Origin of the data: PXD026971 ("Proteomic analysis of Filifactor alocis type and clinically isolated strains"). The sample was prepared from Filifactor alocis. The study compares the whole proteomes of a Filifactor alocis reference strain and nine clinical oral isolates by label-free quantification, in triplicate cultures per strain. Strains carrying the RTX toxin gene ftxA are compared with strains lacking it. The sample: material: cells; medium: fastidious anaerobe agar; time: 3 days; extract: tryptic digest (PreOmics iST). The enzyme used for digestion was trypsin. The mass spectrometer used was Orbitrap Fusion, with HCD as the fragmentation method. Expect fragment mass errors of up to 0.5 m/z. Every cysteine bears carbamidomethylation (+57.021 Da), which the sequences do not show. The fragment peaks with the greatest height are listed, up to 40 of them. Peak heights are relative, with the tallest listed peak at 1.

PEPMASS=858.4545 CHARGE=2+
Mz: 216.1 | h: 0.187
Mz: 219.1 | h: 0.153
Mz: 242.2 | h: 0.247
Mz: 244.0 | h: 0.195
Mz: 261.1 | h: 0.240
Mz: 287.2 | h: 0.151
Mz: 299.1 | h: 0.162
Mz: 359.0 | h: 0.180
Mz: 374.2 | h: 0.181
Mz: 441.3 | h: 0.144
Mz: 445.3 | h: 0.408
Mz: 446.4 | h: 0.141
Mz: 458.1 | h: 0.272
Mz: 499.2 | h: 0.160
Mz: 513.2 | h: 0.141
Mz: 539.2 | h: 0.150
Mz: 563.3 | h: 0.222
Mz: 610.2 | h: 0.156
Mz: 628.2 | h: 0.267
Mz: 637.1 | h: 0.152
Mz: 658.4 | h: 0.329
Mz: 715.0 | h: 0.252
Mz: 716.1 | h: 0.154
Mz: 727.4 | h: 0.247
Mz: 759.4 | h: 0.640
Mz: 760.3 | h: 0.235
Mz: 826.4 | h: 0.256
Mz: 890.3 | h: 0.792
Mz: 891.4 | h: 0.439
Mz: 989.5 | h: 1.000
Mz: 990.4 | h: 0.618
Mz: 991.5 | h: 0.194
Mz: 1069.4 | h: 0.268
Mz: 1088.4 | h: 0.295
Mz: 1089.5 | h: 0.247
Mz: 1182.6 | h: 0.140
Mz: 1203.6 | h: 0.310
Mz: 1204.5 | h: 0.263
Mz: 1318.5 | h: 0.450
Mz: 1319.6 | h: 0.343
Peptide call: VGIQDDVVMTGGVALNK (secure)
Modified residues: none; Formula: C73H126N20O25S; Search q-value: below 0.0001; Source protein: (R)-2-hydroxyglutaryl-CoA dehydratase activator (hgdC, D6GTN4); Position in protein: 208-224; Organism: Filifactor alocis; Precursor neutral mass: 1714.894 Da; Order not fixed by the main ion series: V1-Q4, G11-V13, N16-K17
Assignments: a3 242.2, y2-NH3 244.0, y2 261.1, y3 374.2, y4 445.3, y4 M+1 446.4, b5 513.2, b6-H2O 610.2, b6 628.2, y7 658.4, y14-H2O 2+ 715.0, b7 727.4, y8 759.4, y8 M+1 760.3, b8 826.4, y9 890.3, y9 M+1 891.4, y10 989.5, y10 M+1 990.4, y11 1088.4, y11 M+1 1089.5, y12 1203.6, y12 M+1 1204.5, y13 1318.5, y13 M+1 1319.6